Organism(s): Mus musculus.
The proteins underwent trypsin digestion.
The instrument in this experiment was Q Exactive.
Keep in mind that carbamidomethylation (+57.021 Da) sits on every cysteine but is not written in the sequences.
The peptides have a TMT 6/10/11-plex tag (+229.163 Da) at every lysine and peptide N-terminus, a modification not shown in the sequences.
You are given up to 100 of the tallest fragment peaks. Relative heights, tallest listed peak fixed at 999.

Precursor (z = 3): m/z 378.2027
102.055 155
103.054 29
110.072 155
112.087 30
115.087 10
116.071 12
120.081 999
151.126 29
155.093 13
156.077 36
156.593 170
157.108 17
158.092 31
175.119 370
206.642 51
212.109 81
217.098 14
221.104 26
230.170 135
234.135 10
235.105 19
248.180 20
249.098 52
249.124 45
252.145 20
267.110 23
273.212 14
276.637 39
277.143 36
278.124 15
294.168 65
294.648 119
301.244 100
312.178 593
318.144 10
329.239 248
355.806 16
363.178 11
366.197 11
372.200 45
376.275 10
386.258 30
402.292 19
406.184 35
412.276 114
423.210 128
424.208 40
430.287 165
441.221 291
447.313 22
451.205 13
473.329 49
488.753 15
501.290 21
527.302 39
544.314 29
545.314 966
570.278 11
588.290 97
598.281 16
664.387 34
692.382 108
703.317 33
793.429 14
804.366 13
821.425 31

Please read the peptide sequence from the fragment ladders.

The precursor has m/z 378.2027 and charge 3+, which gives a neutral mass of 1131.586 Da.

Beginning at water plus a proton (19.018), read the y ions from the C-terminus:
y1 175.119: +156.101 = R
y2 312.178: +137.059 = H
y3 441.221: +129.043 = E
y4 588.290: +147.069 = F
y5 703.317: +115.027 = D
y6 804.366: +101.049 = T
MH+ exceeds the last y ion by 328.23, corresponding to V with the terminal +229.16

b-ion ladder, read starting at the N-terminus, from a single proton (1.007):
b1 329.239: +328.232 = V with the terminal +229.16
b2 430.287: +101.048 = T
b3 545.314: +115.027 = D
b4 692.382: +147.068 = F
b5 821.425: +129.043 = E
Gap between the last b ion and the whole peptide (MH+, less water): 293.16 = maybe H + R; order not shown

The spectrum is assigned to VTDFEHR, calculated mass 1131.588 Da.

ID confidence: high
Matched peaks:
| m/z | ion |
|---|---|
| 102.06 | Imm-E |
| 110.07 | Imm-H |
| 112.09 | Imm-R-NH3 |
| 120.08 | Imm-F |
| 156.59 | y2++ |
| 157.11 | y1-H2O |
| 158.09 | y1-NH3 |
| 175.12 | y1 |
| 212.11 | y3-H2O++ |
| 230.17 | whole tag |
| 249.10 | int(EH-H2O) |
| 267.11 | int(EH) |
| 294.17 | y2-H2O |
| 294.65 | y4++ |
| 301.24 | a1 |
| 312.18 | y2 |
| 329.24 | b1 |
| 372.20 | prec-H2O+++ |
| 402.29 | a2 |
| 412.28 | b2-H2O |
| 423.21 | y3-H2O |
| 430.29 | b2 |
| 441.22 | y3 |
| 527.30 | b3-H2O |
| 545.31 | b3 |
| 570.28 | y4-H2O |
| 588.29 | y4 |
| 664.39 | a4 |
| 692.38 | b4 |
| 703.32 | y5 |
| 793.43 | a5 |
| 804.37 | y6 |
| 821.43 | b5 |